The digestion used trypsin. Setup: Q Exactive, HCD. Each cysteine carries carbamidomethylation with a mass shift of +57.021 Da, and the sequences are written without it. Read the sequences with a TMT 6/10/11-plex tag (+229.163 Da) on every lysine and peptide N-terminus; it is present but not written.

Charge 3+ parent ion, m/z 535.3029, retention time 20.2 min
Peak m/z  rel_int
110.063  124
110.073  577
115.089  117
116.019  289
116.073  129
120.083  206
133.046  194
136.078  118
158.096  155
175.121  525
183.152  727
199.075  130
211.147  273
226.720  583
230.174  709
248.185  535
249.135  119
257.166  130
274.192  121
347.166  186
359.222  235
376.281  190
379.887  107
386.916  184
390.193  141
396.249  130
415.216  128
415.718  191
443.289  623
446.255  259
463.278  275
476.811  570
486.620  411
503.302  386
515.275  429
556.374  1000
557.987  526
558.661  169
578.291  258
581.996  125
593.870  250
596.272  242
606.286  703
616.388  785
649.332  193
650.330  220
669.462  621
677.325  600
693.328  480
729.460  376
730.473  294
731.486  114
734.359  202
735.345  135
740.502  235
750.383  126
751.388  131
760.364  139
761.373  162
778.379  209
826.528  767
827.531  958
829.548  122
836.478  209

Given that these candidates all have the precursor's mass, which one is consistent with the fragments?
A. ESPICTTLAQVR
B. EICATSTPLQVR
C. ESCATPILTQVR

ESCATPILTQVR, option C.

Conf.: 99%
Explained peaks:
| m/z | ion |
|---|---|
| 133.046 | imm C(cam) |
| 158.096 | y(1)-NH3 |
| 175.121 | y(1) |
| 230.174 | tag ion |
| 257.166 | y(2)-NH3 |
| 274.192 | y(2) |
| 359.222 | b(1) |
| 446.255 | b(2) |
| 503.302 | y(4) |
| 578.291 | a(3) |
| 606.286 | b(3) |
| 616.388 | y(5) |
| 649.332 | a(4) |
| 677.325 | b(4) |
| 750.383 | a(5) |
| 760.364 | b(5)-H2O |
| 778.379 | b(5) |
| 826.528 | y(7) |